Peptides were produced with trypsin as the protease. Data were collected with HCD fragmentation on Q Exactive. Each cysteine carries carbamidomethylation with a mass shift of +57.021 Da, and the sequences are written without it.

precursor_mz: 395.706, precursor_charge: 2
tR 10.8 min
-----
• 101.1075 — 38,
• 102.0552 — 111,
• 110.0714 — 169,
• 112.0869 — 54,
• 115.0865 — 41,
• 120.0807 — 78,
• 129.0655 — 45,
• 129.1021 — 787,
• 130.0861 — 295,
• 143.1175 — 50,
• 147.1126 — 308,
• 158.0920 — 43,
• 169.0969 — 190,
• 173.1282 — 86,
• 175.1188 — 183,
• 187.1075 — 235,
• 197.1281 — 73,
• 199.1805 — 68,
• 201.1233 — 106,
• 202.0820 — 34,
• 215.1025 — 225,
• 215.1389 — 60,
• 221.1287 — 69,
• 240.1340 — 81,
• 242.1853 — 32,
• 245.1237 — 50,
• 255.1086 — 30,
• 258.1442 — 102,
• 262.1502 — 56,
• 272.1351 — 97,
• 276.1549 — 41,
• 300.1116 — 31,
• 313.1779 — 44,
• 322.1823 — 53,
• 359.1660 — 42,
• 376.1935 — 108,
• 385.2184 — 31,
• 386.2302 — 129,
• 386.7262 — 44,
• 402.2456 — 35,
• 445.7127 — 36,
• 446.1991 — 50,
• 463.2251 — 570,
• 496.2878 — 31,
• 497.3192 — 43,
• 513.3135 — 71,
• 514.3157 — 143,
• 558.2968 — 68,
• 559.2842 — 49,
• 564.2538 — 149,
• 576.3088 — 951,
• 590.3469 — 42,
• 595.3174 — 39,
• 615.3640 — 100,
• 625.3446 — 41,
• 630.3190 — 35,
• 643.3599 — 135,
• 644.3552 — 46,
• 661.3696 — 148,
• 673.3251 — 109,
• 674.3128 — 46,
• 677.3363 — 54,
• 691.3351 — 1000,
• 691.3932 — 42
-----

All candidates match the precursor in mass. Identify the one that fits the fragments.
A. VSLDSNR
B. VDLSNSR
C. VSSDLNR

Answer: B
Matches (b and y ions) = 4 for A, 7 for B and 4 for C.

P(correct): 99%
Annotated peaks: 175.1188 y1; 262.1502 y2; 376.1935 y3; 463.2251 y4; 576.3088 y5; 691.3351 y6; 215.1025 b2; 158.0920 y1-NH3; 245.1237 y2-NH3; 359.1660 y3-NH3; 446.1991 y4-NH3; 558.2968 y5-H2O; 559.2842 y5-NH3; 673.3251 y6-H2O; 674.3128 y6-NH3; 187.1075 a2; 173.1282 int LS-CO; 201.1233 int LS; 202.0820 int SN; 112.0869 immonium R-NH3